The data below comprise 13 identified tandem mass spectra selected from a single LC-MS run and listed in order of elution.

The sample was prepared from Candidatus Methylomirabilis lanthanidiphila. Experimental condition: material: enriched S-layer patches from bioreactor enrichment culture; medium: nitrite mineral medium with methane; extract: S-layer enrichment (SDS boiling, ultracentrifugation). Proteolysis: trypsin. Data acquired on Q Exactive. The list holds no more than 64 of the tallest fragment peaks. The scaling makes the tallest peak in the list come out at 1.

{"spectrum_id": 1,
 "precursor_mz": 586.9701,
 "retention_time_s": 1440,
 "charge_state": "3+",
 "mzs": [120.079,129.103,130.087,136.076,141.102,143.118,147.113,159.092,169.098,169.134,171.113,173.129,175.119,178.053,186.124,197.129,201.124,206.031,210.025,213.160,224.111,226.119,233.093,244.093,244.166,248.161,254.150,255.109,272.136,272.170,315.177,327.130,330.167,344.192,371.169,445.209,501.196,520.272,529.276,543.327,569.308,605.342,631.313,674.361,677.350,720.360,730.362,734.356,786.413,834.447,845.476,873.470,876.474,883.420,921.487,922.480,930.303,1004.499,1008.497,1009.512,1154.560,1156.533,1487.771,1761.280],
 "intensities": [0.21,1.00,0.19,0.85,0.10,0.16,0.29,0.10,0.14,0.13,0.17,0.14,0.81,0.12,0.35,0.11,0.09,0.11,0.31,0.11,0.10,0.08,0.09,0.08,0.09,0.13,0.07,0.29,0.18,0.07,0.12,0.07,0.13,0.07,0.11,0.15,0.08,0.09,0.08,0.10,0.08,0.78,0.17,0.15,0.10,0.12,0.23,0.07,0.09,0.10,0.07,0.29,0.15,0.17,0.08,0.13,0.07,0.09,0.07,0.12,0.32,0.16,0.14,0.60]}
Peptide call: DRPVTQADRDMISVR, 90%
Annotation: 175.12 y1, 226.12 b4-NH3++, 255.11 b2-NH3, 272.14 b2, 344.19 y3-NH3, 520.27 b9++, 569.31 b5, 605.34 y5, 720.36 y6, 734.36 b13-H2O++, 876.47 y7, 883.42 b8, 1154.56 b10, 1487.77 y13

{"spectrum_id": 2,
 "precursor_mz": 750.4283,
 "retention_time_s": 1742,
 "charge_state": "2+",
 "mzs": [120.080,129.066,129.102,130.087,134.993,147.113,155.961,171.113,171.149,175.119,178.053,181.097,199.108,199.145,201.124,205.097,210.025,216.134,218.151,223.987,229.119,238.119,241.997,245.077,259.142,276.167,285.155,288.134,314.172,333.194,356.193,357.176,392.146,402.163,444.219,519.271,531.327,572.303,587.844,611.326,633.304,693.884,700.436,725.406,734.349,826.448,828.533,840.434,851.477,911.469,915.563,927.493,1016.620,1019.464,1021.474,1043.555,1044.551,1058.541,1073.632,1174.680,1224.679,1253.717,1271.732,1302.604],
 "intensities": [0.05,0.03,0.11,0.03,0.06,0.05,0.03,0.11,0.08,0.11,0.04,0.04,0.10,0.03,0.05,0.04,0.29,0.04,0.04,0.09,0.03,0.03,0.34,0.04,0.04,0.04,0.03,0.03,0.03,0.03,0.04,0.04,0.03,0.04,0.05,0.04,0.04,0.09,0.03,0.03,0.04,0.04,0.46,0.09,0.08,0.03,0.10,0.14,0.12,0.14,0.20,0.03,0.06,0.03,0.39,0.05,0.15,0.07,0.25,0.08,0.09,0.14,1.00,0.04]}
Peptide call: LDPTGTSKPTLLTR, 99%
Annotation: 171.11 int. PT-CO, 175.12 y1, 181.10 int. PT-H2O, 199.11 int. PT, 201.12 a2, 216.13 int. SK, 229.12 b2, 259.14 y2-NH3, 276.17 y2, 357.18 int. PTGT, 572.30 int. PTGTSK, 587.84 y11++, 693.88 y13++, 700.44 y6, 828.53 y7, 915.56 y8, 1016.62 y9, 1073.63 y10, 1174.68 y11, 1224.68 b12, 1253.72 y12-H2O, 1271.73 y12

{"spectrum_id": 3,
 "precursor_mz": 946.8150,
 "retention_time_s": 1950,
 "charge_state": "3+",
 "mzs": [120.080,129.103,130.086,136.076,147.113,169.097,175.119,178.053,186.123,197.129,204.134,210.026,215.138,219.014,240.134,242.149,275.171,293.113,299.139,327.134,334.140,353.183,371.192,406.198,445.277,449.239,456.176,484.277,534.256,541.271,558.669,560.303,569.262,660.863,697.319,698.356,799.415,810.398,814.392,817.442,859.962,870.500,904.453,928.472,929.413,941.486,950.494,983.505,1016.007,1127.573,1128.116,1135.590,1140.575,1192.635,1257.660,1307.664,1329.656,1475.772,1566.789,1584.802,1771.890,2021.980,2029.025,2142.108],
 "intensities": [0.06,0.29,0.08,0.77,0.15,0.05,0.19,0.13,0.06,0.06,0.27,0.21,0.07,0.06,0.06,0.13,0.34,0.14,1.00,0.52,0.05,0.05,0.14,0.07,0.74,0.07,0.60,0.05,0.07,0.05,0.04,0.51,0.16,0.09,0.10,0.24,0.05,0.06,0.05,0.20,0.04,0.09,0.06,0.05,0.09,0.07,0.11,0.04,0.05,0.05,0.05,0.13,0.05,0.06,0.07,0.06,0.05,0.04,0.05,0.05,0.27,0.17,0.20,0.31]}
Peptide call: YYELQIEKTQGRPATQDEKDGIAGK, 99%
Annotation: 129.10 y1-H2O, 130.09 y1-NH3, 136.08 immonium Y, 147.11 y1, 169.10 int. PA, 186.12 y2-H2O, 204.13 y2, 242.15 int. LQ, 275.17 y3, 293.11 int. YE, 299.14 a2, 327.13 b2, 353.18 int. ELQ-H2O, 371.19 int. ELQ, 406.20 int. YEL, 445.28 y5, 456.18 b3, 484.28 int. ELQI, 534.26 int. YELQ, 560.30 y6, 569.26 b4, 697.32 b5, 810.40 b6, 817.44 y8, 941.49 y18-H2O++, 950.49 y18++, 1135.59 y21++, 1329.66 y13, 1771.89 y17, 2021.98 b17, 2029.03 y19, 2142.11 y20

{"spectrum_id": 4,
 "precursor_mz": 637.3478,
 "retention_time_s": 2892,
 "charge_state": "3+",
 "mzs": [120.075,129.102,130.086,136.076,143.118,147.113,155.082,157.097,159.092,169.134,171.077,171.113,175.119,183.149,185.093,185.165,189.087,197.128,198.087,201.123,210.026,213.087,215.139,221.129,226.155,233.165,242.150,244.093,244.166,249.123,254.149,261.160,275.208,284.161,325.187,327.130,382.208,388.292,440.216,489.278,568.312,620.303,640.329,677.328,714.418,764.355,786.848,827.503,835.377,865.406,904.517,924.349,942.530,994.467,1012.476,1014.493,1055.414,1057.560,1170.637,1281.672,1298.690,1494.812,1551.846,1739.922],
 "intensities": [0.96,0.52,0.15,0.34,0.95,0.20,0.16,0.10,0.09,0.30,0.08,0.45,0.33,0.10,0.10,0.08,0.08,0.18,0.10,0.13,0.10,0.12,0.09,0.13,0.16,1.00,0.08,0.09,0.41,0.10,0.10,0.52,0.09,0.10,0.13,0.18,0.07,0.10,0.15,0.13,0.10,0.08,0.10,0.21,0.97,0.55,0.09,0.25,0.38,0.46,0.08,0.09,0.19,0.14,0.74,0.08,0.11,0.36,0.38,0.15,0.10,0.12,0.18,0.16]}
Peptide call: AVTSGPVQLDDIPNDLKK, 99%
Annotation: 129.10 y1-H2O, 130.09 y1-NH3, 143.12 a2, 147.11 y1, 171.11 b2, 244.17 a3, 254.15 b3-H2O, 275.21 y2, 325.19 int. PVQ, 327.13 int. PND, 382.21 int. GPVQ, 388.29 y3, 440.22 int. DIPN, 568.31 int. PNDLK, 714.42 y6, 827.50 y7, 942.53 y8, 1057.56 y9, 1170.64 y10, 1281.67 y11-NH3, 1298.69 y11, 1494.81 y13, 1551.85 y14, 1739.92 y16

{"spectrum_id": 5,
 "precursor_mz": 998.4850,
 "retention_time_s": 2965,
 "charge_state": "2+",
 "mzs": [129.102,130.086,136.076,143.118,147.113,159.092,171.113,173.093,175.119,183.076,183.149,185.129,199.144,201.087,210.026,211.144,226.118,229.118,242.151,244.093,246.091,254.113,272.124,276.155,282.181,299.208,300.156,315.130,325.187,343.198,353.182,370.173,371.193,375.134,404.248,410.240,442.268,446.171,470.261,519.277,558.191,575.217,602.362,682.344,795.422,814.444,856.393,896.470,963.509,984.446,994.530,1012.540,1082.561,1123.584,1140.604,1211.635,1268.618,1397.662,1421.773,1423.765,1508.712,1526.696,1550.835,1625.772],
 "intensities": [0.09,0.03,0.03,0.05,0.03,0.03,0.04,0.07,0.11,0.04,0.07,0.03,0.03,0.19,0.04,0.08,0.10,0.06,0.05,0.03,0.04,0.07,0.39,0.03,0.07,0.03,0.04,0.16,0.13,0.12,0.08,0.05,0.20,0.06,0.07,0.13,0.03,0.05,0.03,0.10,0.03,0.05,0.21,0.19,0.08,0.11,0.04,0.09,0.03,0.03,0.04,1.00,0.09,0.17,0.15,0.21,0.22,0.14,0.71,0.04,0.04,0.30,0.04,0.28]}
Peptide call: EAAVVEEGEWTIYDKEK, 99%
Annotation: 129.10 y1-H2O, 130.09 y1-NH3, 136.08 immonium Y, 147.11 y1, 159.09 immonium W, 173.09 a2, 183.08 b2-H2O, 201.09 b2, 242.15 int. AAV, 254.11 b3-H2O, 272.12 b3, 276.16 y2, 343.20 a4, 353.18 b4-H2O, 371.19 b4, 404.25 y3, 442.27 a5, 470.26 b5, 519.28 y4, 682.34 y5, 795.42 y6, 896.47 y7, 1082.56 y8, 1268.62 y10, 1397.66 y11, 1526.70 y12, 1625.77 y13

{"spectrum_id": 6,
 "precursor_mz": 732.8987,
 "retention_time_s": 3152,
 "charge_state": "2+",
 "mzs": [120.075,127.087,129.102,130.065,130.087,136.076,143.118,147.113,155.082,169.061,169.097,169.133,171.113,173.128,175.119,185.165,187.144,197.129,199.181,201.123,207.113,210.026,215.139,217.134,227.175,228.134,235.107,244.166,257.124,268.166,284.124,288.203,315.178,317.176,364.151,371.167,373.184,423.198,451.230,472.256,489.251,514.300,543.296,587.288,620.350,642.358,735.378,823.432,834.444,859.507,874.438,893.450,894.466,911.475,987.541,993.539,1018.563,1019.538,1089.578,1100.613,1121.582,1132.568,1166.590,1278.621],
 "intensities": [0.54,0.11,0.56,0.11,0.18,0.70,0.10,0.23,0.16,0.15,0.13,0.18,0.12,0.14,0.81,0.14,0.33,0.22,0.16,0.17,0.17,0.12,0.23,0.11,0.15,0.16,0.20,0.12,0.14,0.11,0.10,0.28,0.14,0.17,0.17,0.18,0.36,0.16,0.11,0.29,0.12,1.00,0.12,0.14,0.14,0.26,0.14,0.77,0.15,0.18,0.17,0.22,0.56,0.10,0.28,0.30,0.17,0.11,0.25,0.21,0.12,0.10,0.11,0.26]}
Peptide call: VPFQVAPPDPELR, 99%
Annotation: 169.13 a2, 175.12 y1, 197.13 b2, 268.17 int. VAP, 288.20 y2, 373.18 int. PFQ, 472.26 b4, 514.30 y4, 543.30 int. PFQVA, 642.36 b6, 823.43 y7, 894.47 y8, 993.54 y9

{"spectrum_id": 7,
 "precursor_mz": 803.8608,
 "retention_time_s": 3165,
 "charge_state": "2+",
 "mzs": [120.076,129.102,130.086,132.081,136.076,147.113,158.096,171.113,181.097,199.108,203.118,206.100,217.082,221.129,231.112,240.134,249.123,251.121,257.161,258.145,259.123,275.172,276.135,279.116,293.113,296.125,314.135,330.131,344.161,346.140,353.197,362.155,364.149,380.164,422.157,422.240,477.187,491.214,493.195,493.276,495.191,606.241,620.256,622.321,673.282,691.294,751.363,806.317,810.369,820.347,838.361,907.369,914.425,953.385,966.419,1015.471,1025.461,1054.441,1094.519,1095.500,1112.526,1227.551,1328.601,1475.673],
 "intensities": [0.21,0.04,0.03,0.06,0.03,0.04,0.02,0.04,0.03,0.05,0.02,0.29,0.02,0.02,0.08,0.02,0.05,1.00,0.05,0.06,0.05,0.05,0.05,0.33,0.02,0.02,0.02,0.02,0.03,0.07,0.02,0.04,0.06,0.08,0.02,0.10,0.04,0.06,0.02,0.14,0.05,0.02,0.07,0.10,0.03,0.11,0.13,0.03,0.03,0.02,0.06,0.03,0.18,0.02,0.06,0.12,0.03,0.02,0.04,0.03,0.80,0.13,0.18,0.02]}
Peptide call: MFTDPTYEEAFQK, 99%
Annotation: 129.10 y1-H2O, 130.09 y1-NH3, 136.08 immonium Y, 147.11 y1, 171.11 int. PT-CO, 181.10 int. PT-H2O, 199.11 int. PT, 217.08 int. TD, 221.13 int. FT-CO, 231.11 int. FT-H2O, 249.12 int. FT, 251.12 a2, 257.16 y2-H2O, 258.15 y2-NH3, 275.17 y2, 276.14 int. FQ, 279.12 b2, 293.11 int. YE, 296.13 int. TDP-H2O, 314.14 int. TDP, 330.13 int. EEA, 346.14 int. FTD-H2O, 362.16 b3-H2O, 364.15 int. FTD, 380.16 b3, 422.16 int. YEE, 422.24 y3, 491.21 int. PTYE, 493.20 int. YEEA, 493.28 y4, 495.19 b4, 620.26 int. PTYEE, 622.32 y5, 691.29 int. PTYEEA, 751.36 y6, 914.43 y7, 1015.47 y8, 1094.52 y9-H2O, 1095.50 y9-NH3, 1112.53 y9, 1227.55 y10, 1328.60 y11, 1475.67 y12

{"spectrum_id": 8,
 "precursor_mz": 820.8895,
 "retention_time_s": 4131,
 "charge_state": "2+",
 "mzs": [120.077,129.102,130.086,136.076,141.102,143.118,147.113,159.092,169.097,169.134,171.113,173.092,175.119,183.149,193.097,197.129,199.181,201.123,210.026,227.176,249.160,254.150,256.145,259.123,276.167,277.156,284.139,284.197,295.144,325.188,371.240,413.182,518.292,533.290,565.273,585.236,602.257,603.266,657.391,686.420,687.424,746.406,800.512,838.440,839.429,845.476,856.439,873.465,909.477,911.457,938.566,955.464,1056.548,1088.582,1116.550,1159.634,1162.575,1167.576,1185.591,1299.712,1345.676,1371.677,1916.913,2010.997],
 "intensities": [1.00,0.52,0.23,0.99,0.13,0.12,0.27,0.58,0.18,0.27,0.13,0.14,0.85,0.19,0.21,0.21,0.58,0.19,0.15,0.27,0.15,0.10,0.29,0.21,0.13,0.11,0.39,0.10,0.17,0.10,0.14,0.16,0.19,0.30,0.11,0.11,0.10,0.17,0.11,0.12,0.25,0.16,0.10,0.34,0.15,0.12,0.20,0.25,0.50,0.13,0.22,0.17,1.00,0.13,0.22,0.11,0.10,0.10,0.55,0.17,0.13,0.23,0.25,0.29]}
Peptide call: GDPWEFASQTTFVR, 90%
Annotation: 159.09 immonium W, 175.12 y1, 413.18 int. PWE, 585.24 b5, 838.44 y7, 909.48 y8, 1056.55 y9, 1167.58 y10-H2O, 1185.59 y10, 1371.68 y11

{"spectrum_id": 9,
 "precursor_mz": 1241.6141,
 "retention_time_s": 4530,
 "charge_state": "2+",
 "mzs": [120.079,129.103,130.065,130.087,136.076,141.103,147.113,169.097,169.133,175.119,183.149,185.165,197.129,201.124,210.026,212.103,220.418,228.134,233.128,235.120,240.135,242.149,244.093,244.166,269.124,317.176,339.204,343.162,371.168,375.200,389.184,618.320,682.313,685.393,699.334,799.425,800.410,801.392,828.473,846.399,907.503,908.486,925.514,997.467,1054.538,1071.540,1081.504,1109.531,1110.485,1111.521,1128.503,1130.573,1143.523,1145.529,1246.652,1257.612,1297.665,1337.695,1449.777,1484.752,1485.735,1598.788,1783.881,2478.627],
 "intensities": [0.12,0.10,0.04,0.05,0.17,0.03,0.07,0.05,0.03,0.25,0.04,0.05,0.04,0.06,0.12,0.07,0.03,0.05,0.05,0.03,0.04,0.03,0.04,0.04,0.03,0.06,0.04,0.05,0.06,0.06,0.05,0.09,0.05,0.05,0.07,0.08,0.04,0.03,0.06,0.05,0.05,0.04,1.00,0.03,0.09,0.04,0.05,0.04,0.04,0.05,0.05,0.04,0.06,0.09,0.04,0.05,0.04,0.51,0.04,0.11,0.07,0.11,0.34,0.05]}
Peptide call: STEGPNIGQNFPWEPPIGSVAER, 90%
Annotation: 120.08 immonium F, 175.12 y1, 212.10 int. PN, 228.13 int. NI, 269.12 int. GPN, 375.20 y3, 618.32 y6, 682.31 b7-NH3, 699.33 b7, 828.47 y8, 907.50 y9-H2O, 908.49 y9-NH3, 925.51 y9, 1054.54 y10, 1128.50 b11-NH3, 1145.53 b11, 1337.70 y12, 1484.75 y13, 1598.79 y14, 1783.88 y16

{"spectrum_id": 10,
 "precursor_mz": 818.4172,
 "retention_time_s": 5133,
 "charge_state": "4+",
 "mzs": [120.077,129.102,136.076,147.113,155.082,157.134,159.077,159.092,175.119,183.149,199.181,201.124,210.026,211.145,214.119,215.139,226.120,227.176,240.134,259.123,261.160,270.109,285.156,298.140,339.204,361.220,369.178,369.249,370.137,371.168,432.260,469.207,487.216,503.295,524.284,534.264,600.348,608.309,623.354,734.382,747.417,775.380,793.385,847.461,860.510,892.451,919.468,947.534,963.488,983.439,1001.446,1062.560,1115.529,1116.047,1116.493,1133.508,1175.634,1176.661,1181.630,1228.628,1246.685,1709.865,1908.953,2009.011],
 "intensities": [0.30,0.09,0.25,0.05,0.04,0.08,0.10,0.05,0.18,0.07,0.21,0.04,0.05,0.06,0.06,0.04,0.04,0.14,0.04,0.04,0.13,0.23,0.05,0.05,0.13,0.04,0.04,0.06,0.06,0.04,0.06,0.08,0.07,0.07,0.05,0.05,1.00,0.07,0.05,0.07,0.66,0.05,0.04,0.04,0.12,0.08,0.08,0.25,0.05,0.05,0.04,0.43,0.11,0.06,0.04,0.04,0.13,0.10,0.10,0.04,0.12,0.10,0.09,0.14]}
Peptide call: SADGGVSATTTANPGDPLQANVAIDSLFPAASVR, 90%
Annotation: 155.08 int. PG, 159.08 b2, 175.12 y1, 183.15 int. PL-CO, 201.12 int. SL, 211.15 int. PL, 214.12 int. NV, 240.13 int. PAA, 261.16 int. LF, 270.11 int. PGD, 285.16 int. ANV, 339.20 int. PLQ, 361.22 y3, 370.14 b5-H2O, 432.26 y4, 469.21 b6-H2O, 487.22 b6, 503.30 y5, 524.28 int. PLQAN, 600.35 y6, 608.31 int. PGDPLQ, 623.35 int. PLQANV, 747.42 y7, 947.53 y9, 1062.56 y10, 1116.49 b13-NH3, 1133.51 b13, 1175.63 y11, 1246.69 y12

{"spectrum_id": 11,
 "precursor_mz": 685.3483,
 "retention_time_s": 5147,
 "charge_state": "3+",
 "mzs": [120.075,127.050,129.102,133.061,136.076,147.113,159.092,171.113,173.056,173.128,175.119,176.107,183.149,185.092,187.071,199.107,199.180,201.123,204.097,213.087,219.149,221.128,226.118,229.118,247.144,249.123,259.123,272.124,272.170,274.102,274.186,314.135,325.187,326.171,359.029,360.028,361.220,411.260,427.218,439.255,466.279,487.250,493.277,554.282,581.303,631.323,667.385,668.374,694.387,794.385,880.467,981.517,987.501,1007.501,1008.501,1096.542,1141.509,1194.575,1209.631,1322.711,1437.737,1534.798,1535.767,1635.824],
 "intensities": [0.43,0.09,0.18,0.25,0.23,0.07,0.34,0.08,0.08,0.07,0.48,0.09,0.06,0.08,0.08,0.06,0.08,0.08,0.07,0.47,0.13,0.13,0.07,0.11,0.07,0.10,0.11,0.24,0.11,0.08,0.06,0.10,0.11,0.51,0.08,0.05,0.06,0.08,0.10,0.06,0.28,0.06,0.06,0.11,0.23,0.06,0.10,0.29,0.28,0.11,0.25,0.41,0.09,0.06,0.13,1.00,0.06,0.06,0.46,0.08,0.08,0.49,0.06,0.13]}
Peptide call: GDVFTPDLIDTWIDYKR, 99%
Annotation: 136.08 immonium Y, 159.09 immonium W, 171.11 int. TP-CO, 173.06 b2, 175.12 y1, 185.09 int. PD-CO, 199.11 int. TP, 201.12 int. DL-CO, 213.09 int. PD, 219.15 int. VF-CO, 221.13 int. FT-CO, 229.12 int. DL, 247.14 int. VF, 249.12 int. FT, 272.12 b3, 314.14 int. TPD, 326.17 int. PDL, 427.22 int. TPDL, 439.26 int. PDLI, 466.28 y3, 554.28 int. PDLID, 581.30 y4, 694.39 y5, 880.47 y6, 981.52 y7, 1096.54 y8, 1209.63 y9, 1322.71 y10, 1437.74 y11, 1534.80 y12, 1635.82 y13

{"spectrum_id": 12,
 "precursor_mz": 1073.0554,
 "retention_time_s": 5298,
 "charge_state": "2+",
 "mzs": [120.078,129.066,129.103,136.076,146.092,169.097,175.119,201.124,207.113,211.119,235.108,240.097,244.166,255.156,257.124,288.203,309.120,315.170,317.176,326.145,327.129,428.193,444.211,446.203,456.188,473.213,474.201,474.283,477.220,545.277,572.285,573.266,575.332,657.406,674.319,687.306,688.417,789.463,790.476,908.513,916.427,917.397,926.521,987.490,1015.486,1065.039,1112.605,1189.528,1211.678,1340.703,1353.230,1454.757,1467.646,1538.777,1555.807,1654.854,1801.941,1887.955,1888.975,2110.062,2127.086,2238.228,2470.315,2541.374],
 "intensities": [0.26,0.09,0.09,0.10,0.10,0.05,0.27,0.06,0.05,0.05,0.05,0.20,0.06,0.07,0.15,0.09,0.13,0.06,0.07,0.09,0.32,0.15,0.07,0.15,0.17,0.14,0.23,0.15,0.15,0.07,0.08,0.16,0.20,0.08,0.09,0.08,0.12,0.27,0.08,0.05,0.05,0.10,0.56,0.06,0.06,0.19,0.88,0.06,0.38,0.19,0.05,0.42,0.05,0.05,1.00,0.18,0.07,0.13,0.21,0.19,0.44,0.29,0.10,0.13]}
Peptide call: QQSFVTNEVWHTLTWLR, 99%
Annotation: 175.12 y1, 201.12 int. VT, 207.11 int. SF-CO, 235.11 int. SF, 240.10 b2-NH3, 257.12 b2, 288.20 y2, 326.15 b3-H2O, 327.13 b3-NH3, 444.21 int. VTNE, 473.21 b4-H2O, 474.20 b4-NH3, 474.28 y3, 572.29 b5-H2O, 573.27 b5-NH3, 575.33 y4, 674.32 b6-NH3, 688.42 y5, 789.46 y6, 908.51 y7-H2O, 916.43 b8-H2O, 917.40 b8-NH3, 926.52 y7, 1015.49 b9-H2O, 1112.61 y8, 1211.68 y9, 1340.70 y10, 1454.76 y11, 1538.78 y12-NH3, 1555.81 y12, 1801.94 y14, 1888.98 y15

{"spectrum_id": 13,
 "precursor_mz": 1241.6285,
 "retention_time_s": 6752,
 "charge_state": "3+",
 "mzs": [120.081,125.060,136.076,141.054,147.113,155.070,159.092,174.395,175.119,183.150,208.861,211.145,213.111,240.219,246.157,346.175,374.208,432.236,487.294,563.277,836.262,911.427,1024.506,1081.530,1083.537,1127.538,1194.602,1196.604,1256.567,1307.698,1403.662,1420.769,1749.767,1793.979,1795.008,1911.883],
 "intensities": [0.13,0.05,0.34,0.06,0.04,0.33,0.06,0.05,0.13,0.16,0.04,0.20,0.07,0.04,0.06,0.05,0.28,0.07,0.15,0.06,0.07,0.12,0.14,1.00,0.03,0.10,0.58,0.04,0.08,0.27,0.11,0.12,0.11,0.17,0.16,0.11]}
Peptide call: DTDFTPSHIIEFYLSYPIYIIIGINAYMWAR, 90%
Annotation: 120.08 immonium F, 136.08 immonium Y, 159.09 immonium W, 175.12 y1, 183.15 int. PI-CO, 211.15 int. PI, 246.16 y2, 346.18 int. FTP, 374.21 int. YPI, 432.24 y3, 487.29 int. PIYI, 563.28 y4, 911.43 y7, 1024.51 y8, 1081.53 y9, 1127.54 b10, 1194.60 y10, 1256.57 b11, 1307.70 y11, 1403.66 b12, 1420.77 y12, 1793.98 y15, 1911.88 b16-H2O